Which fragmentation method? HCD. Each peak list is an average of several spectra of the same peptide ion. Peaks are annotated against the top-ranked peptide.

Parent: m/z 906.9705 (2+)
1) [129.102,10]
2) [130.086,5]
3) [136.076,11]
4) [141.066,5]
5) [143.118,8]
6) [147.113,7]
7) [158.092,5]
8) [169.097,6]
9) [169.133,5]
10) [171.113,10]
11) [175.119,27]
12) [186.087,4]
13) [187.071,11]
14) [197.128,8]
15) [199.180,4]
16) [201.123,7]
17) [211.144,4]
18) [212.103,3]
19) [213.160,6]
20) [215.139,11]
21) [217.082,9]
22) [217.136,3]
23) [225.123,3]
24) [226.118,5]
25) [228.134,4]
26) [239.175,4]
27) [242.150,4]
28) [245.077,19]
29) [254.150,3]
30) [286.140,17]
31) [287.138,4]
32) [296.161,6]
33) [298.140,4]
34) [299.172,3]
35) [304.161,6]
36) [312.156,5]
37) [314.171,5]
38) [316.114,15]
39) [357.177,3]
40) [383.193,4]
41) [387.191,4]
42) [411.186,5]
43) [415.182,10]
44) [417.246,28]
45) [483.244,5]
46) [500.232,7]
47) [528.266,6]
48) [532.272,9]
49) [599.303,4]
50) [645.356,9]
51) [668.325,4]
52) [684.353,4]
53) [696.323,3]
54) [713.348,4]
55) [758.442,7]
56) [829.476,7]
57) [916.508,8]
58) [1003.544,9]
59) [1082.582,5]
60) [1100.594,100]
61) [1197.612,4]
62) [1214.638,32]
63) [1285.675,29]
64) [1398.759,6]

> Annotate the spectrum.
* 143.118 = a2
* 158.092 = y1-NH3
* 171.113 = b2
* 175.119 = y1
* 186.087 = internal AN
* 187.071 = internal AD
* 212.103 = internal NP
* 217.082 = internal DE-CO
* 245.077 = internal DE
* 286.140 = b3
* 287.138 = y2-NH3
* 296.161 = internal ELA-H2O
* 299.172 = internal LAN
* 304.161 = y2
* 314.171 = internal ELA
* 316.114 = internal ADE
* 387.191 = a4
* 415.182 = b4
* 417.246 = y3
* 528.266 = b5
* 532.272 = y4
* 599.303 = b6
* 645.356 = y5
* 696.323 = b7-NH3
* 713.348 = b7
* 758.442 = y6
* 829.476 = y7
* 916.508 = y8
* 1003.544 = y9
* 1082.582 = y10-H2O
* 1100.594 = y10
* 1197.612 = y11-NH3
* 1214.638 = y11
* 1285.675 = y12
* 1398.759 = y13

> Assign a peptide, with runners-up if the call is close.
VADELANPSSAILDIER (confidence 99%)

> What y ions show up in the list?
y1, y2, y3, y4, y5, y6, y7, y8, y9, y10, y11, y12 and y13.

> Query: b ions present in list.
b2, b3, b4, b5, b6 and b7.

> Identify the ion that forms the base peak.
The signal at m/z 1100.594 is annotated y10: the last 10 residues (PSSAILDIER), charge 1+.

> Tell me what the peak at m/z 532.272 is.
mz=532.272; ion=y4; description=the last 4 residues (DIER), charge 1+